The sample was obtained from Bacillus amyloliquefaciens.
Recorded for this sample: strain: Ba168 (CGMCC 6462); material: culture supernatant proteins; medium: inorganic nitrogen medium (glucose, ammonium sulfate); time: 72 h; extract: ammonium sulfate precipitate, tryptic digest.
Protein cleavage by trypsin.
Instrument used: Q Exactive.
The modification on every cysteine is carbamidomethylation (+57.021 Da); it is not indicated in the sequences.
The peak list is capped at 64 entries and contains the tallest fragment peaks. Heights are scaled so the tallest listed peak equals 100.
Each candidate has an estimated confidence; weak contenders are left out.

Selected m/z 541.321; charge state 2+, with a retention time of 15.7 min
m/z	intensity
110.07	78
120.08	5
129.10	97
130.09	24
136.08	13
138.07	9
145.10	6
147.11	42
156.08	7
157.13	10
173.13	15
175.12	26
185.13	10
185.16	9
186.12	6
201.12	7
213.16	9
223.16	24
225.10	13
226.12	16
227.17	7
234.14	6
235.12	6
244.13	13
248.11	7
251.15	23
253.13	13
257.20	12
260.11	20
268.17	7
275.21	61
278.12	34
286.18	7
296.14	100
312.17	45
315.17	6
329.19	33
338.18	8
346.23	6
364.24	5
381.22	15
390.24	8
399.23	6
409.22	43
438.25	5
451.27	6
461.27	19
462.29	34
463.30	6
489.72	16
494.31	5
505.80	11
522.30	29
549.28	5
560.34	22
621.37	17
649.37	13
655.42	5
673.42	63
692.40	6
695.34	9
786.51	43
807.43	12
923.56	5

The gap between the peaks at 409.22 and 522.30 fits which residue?
That is a gap of 113.08, so it matches leucine or isoleucine (L/I) (residue mass 113.08).

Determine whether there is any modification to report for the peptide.
None to report.

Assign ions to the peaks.
immonium H (110.07); y1-H2O (129.10); y1-NH3 (130.09); y1 (147.11); int LV-CO (185.16); int LV (213.16); int HI-CO (223.16); int SH (225.10); int IL (227.17); int DK (244.13); int HI (251.15); y2-H2O (257.20); y2 (275.21); b3-H2O (278.12); b3 (296.14); int ADK (315.17); int SHI (338.18); int HIL (364.24); a4 (381.22); y3 (390.24); int LVAD (399.23); b4 (409.22); int SHIL (451.27); y4 (461.27); y8²⁺ (462.29); int HILV (463.30); a5 (494.31); y9²⁺ (505.80); b5 (522.30); y5 (560.34); b6 (621.37); y6-H2O (655.42); y6 (673.42); b7 (692.40); y7 (786.51); b8 (807.43); y8 (923.56)

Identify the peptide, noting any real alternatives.
ASHILVADKK
Match confidence: confident
Other possibilities: none close

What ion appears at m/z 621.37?
m/z 621.37 represents b6, namely the first 6 residues (ASHILV), charge 1+.